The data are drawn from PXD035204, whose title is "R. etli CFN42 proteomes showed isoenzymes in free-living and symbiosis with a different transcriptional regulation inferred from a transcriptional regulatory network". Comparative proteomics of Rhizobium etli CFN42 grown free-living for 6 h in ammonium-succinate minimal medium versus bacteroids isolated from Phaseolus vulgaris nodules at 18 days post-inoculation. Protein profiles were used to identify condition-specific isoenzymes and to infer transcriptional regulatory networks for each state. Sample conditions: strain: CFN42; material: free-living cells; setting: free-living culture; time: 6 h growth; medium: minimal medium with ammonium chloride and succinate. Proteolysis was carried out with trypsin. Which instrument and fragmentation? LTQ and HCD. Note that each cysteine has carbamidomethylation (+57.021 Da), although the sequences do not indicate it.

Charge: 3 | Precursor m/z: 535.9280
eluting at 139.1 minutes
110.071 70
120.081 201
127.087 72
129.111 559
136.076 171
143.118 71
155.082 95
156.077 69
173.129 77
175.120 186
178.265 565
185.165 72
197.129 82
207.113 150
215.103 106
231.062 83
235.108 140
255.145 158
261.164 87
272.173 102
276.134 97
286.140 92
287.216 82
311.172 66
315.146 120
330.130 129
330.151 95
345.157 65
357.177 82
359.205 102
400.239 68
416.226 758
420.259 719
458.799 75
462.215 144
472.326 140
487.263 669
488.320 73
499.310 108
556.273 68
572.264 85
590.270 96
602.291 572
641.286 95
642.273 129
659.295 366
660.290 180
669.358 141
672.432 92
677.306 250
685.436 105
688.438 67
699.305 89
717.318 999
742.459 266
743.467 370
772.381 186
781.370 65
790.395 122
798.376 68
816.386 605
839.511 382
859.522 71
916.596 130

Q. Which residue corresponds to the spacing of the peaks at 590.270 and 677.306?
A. Measured gap 87.036 versus residue mass 87.032: a match to serine (S).

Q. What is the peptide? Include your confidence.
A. QWFQSIVDDAGSPR [high]

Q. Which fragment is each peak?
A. 120.081 = imm. F, 175.120 = y1, 215.103 = int VD, 231.062 = int DD, 255.145 = y2-NH3, 272.173 = y2, 276.134 = int FQ, 315.146 = b2, 330.130 = int VDD, 359.205 = y3, 416.226 = y4, 462.215 = b3, 487.263 = y5, 572.264 = b4-H2O, 590.270 = b4, 602.291 = y6, 659.295 = b5-H2O, 677.306 = b5, 699.305 = y7-H2O, 717.318 = y7, 772.381 = b6-H2O, 790.395 = b6, 798.376 = y8-H2O, 816.386 = y8

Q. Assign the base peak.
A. m/z 717.318 is y7: the last 7 residues (DDAGSPR), charge 1+.

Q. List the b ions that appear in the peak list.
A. b2, b3, b4, b5 and b6.

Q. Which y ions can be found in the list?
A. y1, y2, y3, y4, y5, y6, y7 and y8.